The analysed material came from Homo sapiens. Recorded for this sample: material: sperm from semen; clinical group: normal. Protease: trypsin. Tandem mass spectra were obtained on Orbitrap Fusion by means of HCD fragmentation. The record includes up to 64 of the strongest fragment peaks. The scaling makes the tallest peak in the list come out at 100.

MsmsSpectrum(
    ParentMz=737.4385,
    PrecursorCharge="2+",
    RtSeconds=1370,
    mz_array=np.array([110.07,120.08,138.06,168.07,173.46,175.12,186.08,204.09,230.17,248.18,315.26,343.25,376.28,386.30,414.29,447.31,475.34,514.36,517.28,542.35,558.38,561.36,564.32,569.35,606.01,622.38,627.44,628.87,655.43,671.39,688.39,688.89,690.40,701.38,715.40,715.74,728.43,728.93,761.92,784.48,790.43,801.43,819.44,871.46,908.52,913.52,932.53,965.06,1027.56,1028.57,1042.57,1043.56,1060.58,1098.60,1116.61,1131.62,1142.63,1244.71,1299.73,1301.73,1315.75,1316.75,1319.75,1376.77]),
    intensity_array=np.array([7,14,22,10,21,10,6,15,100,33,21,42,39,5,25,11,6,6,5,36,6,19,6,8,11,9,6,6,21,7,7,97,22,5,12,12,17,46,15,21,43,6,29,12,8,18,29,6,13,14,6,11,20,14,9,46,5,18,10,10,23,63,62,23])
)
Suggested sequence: [+229.1629]-LAQLEENAK[+229.1629] - confident
Monoisotopic mass: 1472.8604 Da
Precursor error: +1.4 ppm
Backbone bonds with an ion: 8 of 8
Measured neutral mass: 1472.862 Da
Annotated peaks:
230.17: intact tag
315.26: a1
343.25: b1
376.28: y1
386.30: a2
414.29: b2
447.31: y2
514.36: a3
542.35: b3
561.36: y3
627.44: a4
655.43: b4
690.40: y4
728.43: precursor-H2O 2+
728.93: precursor-NH3 2+
784.48: b5
801.43: y5-H2O
819.44: y5
913.52: b6
932.53: y6
1027.56: b7
1028.57: b7 isotope
1042.57: y7-H2O
1043.56: y7-NH3
1060.58: y7
1098.60: b8
1131.62: y8